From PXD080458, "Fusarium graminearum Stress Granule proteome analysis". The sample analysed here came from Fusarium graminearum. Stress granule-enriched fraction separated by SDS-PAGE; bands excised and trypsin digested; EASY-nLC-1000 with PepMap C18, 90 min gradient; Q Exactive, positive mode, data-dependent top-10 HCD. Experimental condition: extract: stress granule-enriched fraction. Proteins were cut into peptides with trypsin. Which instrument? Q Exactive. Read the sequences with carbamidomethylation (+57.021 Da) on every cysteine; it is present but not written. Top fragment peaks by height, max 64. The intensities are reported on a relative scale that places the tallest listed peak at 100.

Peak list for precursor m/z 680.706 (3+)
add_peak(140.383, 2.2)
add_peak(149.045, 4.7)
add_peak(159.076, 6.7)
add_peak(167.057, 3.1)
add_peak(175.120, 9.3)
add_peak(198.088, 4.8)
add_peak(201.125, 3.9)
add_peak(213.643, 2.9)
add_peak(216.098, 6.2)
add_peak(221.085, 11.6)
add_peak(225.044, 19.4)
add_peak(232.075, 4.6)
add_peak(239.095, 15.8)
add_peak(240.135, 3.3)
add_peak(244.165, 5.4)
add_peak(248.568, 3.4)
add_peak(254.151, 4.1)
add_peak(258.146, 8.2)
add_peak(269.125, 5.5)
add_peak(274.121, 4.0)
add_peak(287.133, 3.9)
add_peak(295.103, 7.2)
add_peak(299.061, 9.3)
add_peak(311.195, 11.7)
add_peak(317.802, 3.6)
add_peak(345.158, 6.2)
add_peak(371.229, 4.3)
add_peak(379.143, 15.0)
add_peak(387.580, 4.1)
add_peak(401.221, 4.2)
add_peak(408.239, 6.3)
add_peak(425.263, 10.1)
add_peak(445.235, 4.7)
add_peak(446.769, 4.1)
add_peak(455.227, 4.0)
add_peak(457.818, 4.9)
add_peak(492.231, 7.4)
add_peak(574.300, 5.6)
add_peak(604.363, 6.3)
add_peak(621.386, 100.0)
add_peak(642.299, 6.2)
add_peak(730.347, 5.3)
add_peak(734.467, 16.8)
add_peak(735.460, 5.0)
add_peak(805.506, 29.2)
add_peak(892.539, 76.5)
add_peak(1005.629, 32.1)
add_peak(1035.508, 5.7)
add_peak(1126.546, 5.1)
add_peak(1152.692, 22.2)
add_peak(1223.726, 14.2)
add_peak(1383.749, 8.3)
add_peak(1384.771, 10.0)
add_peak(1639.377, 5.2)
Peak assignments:
  175.120 y1
  425.263 y3
  621.386 y5
  311.195 y5++
  734.467 y6
  805.506 y7
  892.539 y8
  446.769 y8++
  1005.629 y9
  1152.692 y10
  1223.726 y11
  1383.749 y12
  159.076 b2
  287.133 b3
  1035.508 b10
  408.239 y3-NH3
  604.363 y5-NH3
  269.125 b3-H2O
  198.088 int. SQ-H2O
  201.125 int. IS
  216.098 int. SQ
  232.075 int. CA
  240.135 int. SGL-H2O
  258.146 int. SGL
  274.121 int. LC
  345.158 int. LCA
  371.229 int. SGLL
  379.143 int. CAF
  492.231 int. LCAF
Peptide matches: {"ASQSGLLCAFISAIPVHLR": 0.99}
Modifications: only the fixed ones; Monoisotopic mass: 2039.0986 Da; Share of listed intensity explained: 74%; Bonds covered: 12 of 18; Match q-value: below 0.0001; Source protein: Glycylpeptide N-tetradecanoyltransferase (NMT1, Q4I061); Observed mass: 2039.096 Da